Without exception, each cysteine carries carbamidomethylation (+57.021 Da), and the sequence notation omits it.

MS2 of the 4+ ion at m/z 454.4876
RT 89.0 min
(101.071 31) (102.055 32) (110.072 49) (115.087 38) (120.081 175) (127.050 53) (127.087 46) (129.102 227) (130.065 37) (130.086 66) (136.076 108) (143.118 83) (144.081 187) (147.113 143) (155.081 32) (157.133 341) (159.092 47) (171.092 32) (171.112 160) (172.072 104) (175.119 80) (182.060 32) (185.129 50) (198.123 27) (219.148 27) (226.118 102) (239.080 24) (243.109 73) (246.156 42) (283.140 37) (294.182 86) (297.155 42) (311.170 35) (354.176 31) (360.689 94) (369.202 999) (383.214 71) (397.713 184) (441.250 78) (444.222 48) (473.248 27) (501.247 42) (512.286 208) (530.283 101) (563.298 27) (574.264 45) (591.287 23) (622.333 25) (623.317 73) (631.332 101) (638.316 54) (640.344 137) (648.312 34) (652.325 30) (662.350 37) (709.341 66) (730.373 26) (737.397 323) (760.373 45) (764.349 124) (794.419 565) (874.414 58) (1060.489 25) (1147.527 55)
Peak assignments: 102.06 [imm(E)] | 110.07 [imm(H)] | 120.08 [imm(F)] | 157.13 [a2] | 159.09 [imm(W)] | 175.12 [y1] | 185.13 [b2] | 243.11 [int(GNA)] | 246.16 [y2] | 383.21 [y3] | 530.28 [y4] | 574.26 [y9²⁺] | 631.33 [y5] | 638.32 [y10²⁺] | 730.37 [y12²⁺] | 760.37 [y6] | 874.41 [y7] | 1060.49 [y8] | 1147.53 [y9]
Likeliest peptide: AIGNALKSWNETFHAR
Match confidence: very strong
PTMs: none
Molecular formula: C81H123N25O23
Explained intensity: 23%
Cleavages seen: 12 of 15
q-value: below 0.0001
Observed mass: 1813.921 Da
Residues whose order the peaks leave open: A1-I2, G3-N4, A5-L6
Likely also present: LGPQAFFK (2+), giving 147.11 [y1] | 171.11 [b2] | 294.18 [y2] | 441.25 [y3] | 512.29 [y4] | 640.34 [y5] | 737.40 [y6] | 794.42 [y7]

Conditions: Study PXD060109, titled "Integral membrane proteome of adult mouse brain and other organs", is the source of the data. Sample from Mus musculus. Recorded for this sample: genotype: wild type; material: intestine; extract: integral membrane fraction (carbonate-extracted); time: adult. The sample was digested using trypsin.